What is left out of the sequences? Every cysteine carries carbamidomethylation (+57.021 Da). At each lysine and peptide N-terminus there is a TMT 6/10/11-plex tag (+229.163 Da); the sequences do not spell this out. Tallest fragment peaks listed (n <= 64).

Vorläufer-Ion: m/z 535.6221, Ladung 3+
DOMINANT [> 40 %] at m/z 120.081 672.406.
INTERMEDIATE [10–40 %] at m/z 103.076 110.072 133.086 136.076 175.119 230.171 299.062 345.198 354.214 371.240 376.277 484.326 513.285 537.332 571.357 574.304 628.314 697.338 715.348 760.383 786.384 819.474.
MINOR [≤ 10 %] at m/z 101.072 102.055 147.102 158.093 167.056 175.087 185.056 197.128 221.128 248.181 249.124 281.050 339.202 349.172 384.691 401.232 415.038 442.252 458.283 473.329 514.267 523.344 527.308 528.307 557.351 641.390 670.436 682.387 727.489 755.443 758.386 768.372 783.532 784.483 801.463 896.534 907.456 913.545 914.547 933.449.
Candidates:
* DPADSAFTSLPVR, 0.99
Modified residues: only the fixed ones; Monoisotopic mass: 1603.8409 Da; Mass error: +2.2 ppm; Matched intensity: 64%; Backbone bonds with an ion: 11 of 12; From protein: Embigin (Emb, O88775); Position in protein: 34-46; Taxon: Rattus norvegicus; Measured neutral mass: 1603.844 Da; Specificity: one end was not made by the enzyme
Peak assignments: 120.081 is F immonium | 158.093 is y1-NH3 | 175.119 is y1 | 197.128 is int. PV | 221.128 is int. FT-CO | 230.171 is tag ion | 249.124 is int. FT | 345.198 is b1 | 354.214 is y3-NH3 | 371.240 is y3 | 401.232 is y7-H2O^2+ | 442.252 is b2 | 484.326 is y4 | 513.285 is b3 | 571.357 is y5 | 628.314 is b4 | 672.406 is y6 | 697.338 is b5-H2O | 715.348 is b5 | 758.386 is a6 | 768.372 is b6-H2O | 786.384 is b6 | 801.463 is y7-H2O | 819.474 is y7 | 933.449 is b7

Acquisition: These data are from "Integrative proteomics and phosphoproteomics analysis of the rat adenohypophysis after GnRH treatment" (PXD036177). The biological source of the sample is Rattus norvegicus. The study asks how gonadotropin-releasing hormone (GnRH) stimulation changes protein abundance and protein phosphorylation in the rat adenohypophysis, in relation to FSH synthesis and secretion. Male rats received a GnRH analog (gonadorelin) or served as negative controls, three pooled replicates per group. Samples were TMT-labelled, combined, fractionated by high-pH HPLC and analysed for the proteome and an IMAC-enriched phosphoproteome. Conditions of this sample: material: adenohypophysis; multiplexed conditions: negative control and GnRH (gonadorelin) treated. The proteins had been digested by trypsin. Instrument used: Q Exactive HF. Fragmentation used: HCD.